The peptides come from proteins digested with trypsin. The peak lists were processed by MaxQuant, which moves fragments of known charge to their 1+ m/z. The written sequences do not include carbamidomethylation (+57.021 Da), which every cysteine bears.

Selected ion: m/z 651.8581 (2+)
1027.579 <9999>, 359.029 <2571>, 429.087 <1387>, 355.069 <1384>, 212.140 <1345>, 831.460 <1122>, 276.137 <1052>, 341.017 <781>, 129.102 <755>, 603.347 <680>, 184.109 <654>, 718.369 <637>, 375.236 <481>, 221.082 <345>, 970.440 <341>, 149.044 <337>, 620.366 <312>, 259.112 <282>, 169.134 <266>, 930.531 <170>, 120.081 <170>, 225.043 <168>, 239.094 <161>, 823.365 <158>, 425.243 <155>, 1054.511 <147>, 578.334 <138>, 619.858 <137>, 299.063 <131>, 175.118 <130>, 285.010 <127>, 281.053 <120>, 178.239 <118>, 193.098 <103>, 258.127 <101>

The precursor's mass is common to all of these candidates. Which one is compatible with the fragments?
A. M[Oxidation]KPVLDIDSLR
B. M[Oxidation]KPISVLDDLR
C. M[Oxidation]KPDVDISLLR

A = M[Oxidation]KPVLDIDSLR. b and y ion matches: 9 for A, 5 for B and 5 for C.

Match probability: 99%
Interpreted peaks: 175.118 is y1 | 212.140 is b2-CH4SO | 258.127 is b2-H2O | 259.112 is b2-NH3 | 276.137 is b2 | 375.236 is y3 | 425.243 is int. PVLD | 578.334 is y10²⁺ | 603.347 is y5 | 619.858 is parent-CH4SO²⁺ | 718.369 is y6 | 831.460 is y7 | 930.531 is y8 | 1027.579 is y9